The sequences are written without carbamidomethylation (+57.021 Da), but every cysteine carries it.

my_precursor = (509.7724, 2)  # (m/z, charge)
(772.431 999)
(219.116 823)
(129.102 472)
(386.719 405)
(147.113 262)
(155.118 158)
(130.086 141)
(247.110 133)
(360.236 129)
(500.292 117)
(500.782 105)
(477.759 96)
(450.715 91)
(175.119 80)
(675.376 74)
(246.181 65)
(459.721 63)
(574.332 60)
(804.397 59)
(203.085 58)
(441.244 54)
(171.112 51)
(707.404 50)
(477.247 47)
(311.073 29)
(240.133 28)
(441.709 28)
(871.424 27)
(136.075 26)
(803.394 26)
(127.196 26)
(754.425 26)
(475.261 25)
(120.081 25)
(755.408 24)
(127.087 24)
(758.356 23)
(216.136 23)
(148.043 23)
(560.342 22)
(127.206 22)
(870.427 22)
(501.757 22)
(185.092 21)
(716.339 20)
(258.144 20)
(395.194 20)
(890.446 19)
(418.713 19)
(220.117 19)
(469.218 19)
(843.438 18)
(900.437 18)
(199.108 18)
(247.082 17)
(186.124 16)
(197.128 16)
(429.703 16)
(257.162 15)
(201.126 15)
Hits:
  M[+15.9949]VPTVDKGR | firm
Formula: C42H75N13O14S; Theoretical neutral mass: 1017.5277 Da; Precursor error: +2.5 ppm; Explained intensity: 54%; Cleavages seen: 6 of 8; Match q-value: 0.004; From protein: Elongation factor 2 (EEF2, A0A2B4SGJ7); Protein positions: 328-336; Taxon: Stylophora pistillata; Precursor neutral mass: 1017.530 Da; Order taken from the database: M1-V2, K7-G8
Identified fragments: 772.431 [y(7)], 219.116 [a(2)], 386.719 [y(7)^2+], 247.110 [b(2)], 360.236 [y(3)], 175.119 [y(1)], 675.376 [y(6)], 574.332 [y(5)], 171.112 [int PT-28], 754.425 [y(7)-18], 475.261 [y(4)], 755.408 [y(7)-17], 220.117 [a(2) iso1], 199.108 [int PT], 186.124 [int KG], 197.128 [int VP]

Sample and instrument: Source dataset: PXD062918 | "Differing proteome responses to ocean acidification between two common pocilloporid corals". Taxon: Stylophora pistillata. Conditions of this sample: material: whole body tissue; treatment: seawater pCO2 ~480 ppm (control); time: 62 days; medium: seawater at 28 C; method: Q Exactive HF, label-free. Enzyme: trypsin. Fragmentation used: HCD.